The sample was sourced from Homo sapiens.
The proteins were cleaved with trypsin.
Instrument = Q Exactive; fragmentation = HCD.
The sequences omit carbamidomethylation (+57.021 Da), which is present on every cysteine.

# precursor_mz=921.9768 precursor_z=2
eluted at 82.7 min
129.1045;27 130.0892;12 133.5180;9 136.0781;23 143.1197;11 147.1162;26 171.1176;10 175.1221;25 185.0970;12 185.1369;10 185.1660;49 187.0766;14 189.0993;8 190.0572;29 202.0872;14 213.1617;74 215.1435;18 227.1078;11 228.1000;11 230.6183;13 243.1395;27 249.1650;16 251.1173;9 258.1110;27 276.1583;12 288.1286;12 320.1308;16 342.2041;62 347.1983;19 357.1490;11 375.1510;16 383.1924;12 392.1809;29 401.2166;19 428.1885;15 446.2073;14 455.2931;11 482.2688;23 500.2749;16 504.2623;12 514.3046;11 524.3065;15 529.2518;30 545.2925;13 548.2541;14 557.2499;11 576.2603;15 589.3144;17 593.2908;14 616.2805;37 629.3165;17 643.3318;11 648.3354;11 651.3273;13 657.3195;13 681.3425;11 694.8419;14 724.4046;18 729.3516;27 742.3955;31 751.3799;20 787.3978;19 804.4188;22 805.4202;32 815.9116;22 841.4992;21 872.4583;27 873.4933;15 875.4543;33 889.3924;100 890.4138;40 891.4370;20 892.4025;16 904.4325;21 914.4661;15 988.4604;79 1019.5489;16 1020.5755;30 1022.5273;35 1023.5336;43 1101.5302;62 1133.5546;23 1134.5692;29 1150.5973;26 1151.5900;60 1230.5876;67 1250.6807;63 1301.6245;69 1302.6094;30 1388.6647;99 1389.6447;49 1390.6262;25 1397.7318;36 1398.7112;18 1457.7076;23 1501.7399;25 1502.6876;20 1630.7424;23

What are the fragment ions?
y1 +R 175.1221, y3 +GC 392.1809, y5 +SH 616.2805, y6 +L 729.3516, y7 +C 889.3924, y8 +V 988.4604, y9 +L 1101.5302, y10 +E 1230.5876, y11 +A 1301.6245, y11(2+) 651.3273, y12 +S 1388.6647, y12(2+) 694.8419, y13 +L 1501.7399, y13(2+) 751.3799, y14 +E 1630.7424, y14(2+) 815.9116, b2 +VL 213.1617, b3 +E 342.2041, b4 +L 455.2931, b7 +SAE 742.3955, y3-NH3 375.1510, b5-H2O 524.3065, b7-H2O 724.4046, a2 185.1660

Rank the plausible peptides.
VLELSAELVCLSHGCR
Reliability: very high
Other possibilities: -

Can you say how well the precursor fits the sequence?
The deviation from the calculated m/z of 921.9637 is +14.2 ppm.

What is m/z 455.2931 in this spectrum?
m/z 455.2931 is labelled b4, which refers to the first 4 residues (VLEL), charge 1+.